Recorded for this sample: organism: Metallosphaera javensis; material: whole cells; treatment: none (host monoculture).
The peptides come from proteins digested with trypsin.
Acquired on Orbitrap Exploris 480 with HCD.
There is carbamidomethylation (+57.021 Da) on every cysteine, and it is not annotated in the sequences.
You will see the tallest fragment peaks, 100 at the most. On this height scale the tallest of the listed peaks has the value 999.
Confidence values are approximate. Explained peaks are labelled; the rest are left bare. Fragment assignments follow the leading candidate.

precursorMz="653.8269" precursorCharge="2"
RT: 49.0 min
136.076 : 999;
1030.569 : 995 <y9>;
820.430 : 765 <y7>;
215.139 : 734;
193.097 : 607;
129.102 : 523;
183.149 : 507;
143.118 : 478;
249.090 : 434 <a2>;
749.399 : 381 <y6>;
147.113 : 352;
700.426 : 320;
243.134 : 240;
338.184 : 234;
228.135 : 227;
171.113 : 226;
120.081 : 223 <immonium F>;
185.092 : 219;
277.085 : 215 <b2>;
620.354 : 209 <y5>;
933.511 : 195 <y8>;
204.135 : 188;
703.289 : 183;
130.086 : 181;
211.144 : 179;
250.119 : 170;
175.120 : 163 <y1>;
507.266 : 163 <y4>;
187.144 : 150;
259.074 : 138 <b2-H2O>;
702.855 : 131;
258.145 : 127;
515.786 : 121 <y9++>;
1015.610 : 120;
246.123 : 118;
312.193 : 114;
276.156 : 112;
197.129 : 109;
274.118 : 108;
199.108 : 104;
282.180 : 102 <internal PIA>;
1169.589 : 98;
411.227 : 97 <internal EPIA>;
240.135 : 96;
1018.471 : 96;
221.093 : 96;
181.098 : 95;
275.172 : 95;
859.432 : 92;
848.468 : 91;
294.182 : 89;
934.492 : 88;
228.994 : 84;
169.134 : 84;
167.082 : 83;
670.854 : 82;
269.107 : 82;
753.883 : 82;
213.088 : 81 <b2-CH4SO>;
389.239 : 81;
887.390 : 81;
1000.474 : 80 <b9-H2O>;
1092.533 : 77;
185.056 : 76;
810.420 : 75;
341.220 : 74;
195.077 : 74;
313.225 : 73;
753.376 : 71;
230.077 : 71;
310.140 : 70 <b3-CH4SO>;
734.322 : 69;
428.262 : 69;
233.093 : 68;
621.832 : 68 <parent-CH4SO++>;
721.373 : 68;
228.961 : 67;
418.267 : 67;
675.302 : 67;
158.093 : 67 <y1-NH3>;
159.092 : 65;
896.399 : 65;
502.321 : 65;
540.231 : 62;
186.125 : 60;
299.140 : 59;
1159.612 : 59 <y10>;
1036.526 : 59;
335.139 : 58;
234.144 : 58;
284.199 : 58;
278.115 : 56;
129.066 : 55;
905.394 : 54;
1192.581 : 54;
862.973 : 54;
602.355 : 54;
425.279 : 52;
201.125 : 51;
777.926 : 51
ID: M[+15.9949]EPIAEIAFNR
Confidence: 99%
Mods: oxidation on M1; Elemental formula: C57H91N15O18S; Precursor error: +0.4 ppm; Backbone bonds with an ion: 8 of 10; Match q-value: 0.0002; Measured neutral mass: 1305.639 Da; Order not fixed by the main ion series: A8-N10